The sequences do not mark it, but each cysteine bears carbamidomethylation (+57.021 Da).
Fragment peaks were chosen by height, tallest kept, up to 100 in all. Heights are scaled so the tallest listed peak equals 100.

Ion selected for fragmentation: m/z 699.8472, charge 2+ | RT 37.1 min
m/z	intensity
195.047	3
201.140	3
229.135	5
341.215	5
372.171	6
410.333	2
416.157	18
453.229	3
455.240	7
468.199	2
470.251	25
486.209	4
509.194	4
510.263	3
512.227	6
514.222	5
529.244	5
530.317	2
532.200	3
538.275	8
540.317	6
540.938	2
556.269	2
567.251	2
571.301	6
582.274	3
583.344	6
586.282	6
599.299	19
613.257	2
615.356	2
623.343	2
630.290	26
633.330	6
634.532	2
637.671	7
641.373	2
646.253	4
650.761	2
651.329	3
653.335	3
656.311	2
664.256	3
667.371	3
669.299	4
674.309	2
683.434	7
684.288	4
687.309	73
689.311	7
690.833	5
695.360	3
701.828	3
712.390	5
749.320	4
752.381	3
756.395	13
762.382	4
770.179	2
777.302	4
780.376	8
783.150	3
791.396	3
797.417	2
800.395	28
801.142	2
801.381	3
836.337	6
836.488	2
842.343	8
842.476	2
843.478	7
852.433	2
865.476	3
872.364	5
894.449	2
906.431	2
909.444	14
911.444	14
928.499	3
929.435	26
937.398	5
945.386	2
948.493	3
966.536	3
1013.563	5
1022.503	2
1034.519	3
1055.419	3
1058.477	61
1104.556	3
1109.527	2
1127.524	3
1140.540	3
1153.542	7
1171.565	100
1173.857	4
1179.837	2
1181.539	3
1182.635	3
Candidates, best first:
#1 NIIEELGTLHEM | firm, 99%
Molecular formula: C60H99N15O21S
Error: -4.4 ppm
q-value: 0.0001
Source protein: Kinesin-like protein (PDIGIT_LOCUS3882, A0A9W4U9I1)
Position in protein: 588-599
Observed mass: 1397.680 Da
Residues the ladder does not order: N1-I2, H10-M12
What each peak is: 341.215 b3, 416.157 y3, 453.229 b4-NH3, 470.251 b4, 529.244 y4, 582.274 b5-NH3, 586.282 y10 2+, 599.299 b5, 630.290 y5, 669.299 y6-H2O, 687.309 y6, 690.833 precursor-H2O 2+, 695.360 b6-NH3, 712.390 b6, 752.381 b7-NH3, 800.395 y7, 852.433 b8-H2O, 929.435 y8, 1058.477 y9, 1153.542 y10-H2O, 1171.565 y10

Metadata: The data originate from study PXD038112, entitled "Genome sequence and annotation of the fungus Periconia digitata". The biological source of the sample is Periconia digitata. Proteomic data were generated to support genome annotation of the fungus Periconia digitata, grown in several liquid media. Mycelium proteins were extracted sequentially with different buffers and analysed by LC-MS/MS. Sample conditions: strain: Y3 (CNCM I-4278); material: mycelium. Protease: trypsin. Acquired on timsTOF Pro.